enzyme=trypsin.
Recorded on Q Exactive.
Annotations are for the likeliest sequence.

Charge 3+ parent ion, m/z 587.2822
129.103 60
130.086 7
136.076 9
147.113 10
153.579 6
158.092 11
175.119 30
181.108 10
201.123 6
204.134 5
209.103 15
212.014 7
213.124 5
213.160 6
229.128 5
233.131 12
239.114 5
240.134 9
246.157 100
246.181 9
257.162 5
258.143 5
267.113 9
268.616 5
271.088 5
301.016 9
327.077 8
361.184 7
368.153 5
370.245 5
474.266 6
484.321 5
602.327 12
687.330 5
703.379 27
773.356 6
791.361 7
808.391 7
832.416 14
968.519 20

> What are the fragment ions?
158.092 is y1-NH3, 175.119 is y1, 201.123 is int(VT), 229.128 is y2-NH3, 239.114 is int(TH), 240.134 is b2-H2O, 246.157 is y2, 258.143 is b2, 361.184 is y3, 474.266 is y4, 602.327 is y5, 687.330 is y12++, 703.379 is y6, 773.356 is b7-H2O, 791.361 is b7, 832.416 is y7

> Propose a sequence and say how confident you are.
KEEM(+15.99)GVTHETQLDAR (confidence 0.99)

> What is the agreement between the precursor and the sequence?
Since the calculated m/z is 587.2808, the error works out to +2.3 ppm.